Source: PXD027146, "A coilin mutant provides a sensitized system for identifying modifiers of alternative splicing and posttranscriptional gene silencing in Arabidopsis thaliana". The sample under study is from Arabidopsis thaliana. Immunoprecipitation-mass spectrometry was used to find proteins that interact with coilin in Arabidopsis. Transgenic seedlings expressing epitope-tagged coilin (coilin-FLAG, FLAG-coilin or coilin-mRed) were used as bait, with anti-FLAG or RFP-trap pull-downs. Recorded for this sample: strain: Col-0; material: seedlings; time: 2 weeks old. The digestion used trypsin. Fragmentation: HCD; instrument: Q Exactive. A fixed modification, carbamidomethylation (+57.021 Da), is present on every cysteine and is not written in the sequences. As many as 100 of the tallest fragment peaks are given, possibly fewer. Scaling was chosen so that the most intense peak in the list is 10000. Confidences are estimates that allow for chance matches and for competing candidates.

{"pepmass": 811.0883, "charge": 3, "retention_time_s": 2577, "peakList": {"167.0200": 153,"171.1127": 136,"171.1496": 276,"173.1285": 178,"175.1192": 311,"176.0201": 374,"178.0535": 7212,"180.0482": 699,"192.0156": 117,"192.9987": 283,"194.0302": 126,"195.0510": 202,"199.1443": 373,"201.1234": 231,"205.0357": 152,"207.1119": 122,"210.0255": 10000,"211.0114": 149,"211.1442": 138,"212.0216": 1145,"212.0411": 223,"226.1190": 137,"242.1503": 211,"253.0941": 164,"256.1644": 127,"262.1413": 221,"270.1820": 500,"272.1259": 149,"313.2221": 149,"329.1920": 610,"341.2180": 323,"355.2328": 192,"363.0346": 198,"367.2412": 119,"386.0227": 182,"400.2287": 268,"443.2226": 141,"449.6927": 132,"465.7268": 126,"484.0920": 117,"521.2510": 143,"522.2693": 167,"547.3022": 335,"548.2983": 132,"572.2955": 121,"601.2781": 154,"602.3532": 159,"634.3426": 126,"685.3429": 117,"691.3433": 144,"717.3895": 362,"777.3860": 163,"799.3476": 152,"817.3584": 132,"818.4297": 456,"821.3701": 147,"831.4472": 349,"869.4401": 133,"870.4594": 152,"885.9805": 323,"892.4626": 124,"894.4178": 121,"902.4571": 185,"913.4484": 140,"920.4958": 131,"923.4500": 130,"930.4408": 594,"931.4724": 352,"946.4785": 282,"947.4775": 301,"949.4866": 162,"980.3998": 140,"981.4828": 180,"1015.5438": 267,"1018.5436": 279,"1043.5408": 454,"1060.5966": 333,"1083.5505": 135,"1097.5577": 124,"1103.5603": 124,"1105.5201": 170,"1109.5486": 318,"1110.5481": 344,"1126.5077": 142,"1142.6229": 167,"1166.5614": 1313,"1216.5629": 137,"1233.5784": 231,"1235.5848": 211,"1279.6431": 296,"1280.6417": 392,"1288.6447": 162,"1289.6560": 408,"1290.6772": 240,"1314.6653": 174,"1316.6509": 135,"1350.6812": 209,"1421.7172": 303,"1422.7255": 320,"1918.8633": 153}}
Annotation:
- 930.4408: b_9
- 818.4297: y_8
- 1043.5408: b_10
- 1289.6560: y_13
- 717.3895: y_7
- 931.4724: y_18++
- 1018.5436: y_10
- 1015.5438: a_10
- 201.1234: y_2-NH3
- 902.4571: a_9
- 1314.6653: b_13
- 522.2693: b_10++
- 602.3532: y_6
- 799.3476: b_8-H2O
- 817.3584: b_8
- 465.7268: b_9++
Suggested sequence: SRTPGACSLIVGDVSITDGDLVAK (prob. 0.90)
Elemental formula: C102H175N29O37S; Calculated mass: 2430.2424 Da; Precursor error: +0.3 ppm; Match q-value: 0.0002; Neutral mass: 2430.243 Da; Residues the ladder does not order: S1-A6, C7-S8, G12-D13, S15-I16, G19-K24